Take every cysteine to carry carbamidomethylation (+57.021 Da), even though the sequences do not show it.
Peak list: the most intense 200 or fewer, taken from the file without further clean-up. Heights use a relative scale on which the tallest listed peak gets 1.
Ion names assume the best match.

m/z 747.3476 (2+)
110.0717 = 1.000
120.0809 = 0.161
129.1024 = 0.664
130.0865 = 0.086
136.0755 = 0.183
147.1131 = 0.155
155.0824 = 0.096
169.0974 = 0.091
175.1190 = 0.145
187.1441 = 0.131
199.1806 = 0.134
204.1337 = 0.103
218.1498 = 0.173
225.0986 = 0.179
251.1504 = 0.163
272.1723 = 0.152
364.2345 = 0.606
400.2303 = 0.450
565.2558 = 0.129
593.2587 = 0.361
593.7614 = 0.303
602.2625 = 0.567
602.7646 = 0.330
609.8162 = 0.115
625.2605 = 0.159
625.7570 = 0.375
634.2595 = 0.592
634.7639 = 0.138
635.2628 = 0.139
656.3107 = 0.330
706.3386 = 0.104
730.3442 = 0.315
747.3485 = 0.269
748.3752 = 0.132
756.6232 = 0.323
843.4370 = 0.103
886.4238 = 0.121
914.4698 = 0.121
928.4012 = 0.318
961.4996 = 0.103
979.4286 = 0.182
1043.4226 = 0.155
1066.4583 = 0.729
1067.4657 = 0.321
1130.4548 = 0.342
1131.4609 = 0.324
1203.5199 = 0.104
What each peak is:
175.12,y1
272.17,y2
928.40,y7
1043.42,y8
1130.45,y9
634.26,y10++
364.23,b3
979.43,y8-CH4SO
1066.46,y9-CH4SO
1203.52,y10-CH4SO
602.26,y10-CH4SO++
625.26,y10-H2O++
625.76,y10-NH3++
199.18,a2
747.35,p++
225.10,internal HS
251.15,internal LH
110.07,H immonium
136.08,Y immonium
602.76,y10-CH4SO++ isotope
634.76,y10++ isotope
635.26,y10++ 2nd isotope
1067.47,y9-CH4SO isotope
1131.46,y9 isotope
Sequence: LLHSDYM[Oxidation]NMTPR
Chance of being right: 55%
Alternatives: LLHSDYMNM[Oxidation]TPR (confidence 45%)
Localization is not certain.
Source protein: T-cell-specific surface glycoprotein CD28 (CD28, P10747) | Species: Homo sapiens | Neutral mass: 1492.681 Da

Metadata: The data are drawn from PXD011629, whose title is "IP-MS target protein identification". Conditions of this sample: material: SDS-PAGE gel band of immunoprecipitate; treatment: immunoprecipitation with monoclonal antibody; extract: antibody pull-down, in-gel digest. Protein digestion was performed with trypsin. Fragmentation was done with HCD.